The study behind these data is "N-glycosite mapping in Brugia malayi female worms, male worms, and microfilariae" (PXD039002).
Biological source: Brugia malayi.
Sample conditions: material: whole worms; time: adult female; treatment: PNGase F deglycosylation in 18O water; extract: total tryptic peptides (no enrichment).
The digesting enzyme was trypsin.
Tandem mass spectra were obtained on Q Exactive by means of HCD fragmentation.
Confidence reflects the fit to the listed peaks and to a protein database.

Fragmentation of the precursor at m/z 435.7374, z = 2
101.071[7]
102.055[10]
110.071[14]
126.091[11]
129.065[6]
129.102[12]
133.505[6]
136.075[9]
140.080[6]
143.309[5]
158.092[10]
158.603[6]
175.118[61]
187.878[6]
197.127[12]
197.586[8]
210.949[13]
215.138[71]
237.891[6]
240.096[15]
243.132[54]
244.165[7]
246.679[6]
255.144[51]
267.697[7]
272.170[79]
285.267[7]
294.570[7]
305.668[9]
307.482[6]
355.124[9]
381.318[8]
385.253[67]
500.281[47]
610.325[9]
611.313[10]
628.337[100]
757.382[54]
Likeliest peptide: IEQDIPR (near certain)
Elemental formula: C37H63N11O13 | Calculated monoisotopic mass: 869.4607 Da | Matched intensity: 77% | Cleavages seen: 6 of 6 | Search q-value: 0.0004 | Protein match: histidine--tRNA ligase (Bma-hars-1, A0A0I9N5H6) | Position in protein: 501-507 | Taxon: Brugia malayi | Residues whose order the peaks leave open: none
Matched peaks: y1 (175.118), y2 (272.170), y3 (385.253), y4 (500.281), y5 (628.337), y6 (757.382), b2 (243.132), y1-17 (158.092), y2-17 (255.144), y5-18 (610.325), y5-17 (611.313), y5-18^2 (305.668), a2 (215.138), imm Q (101.071), imm E (102.055)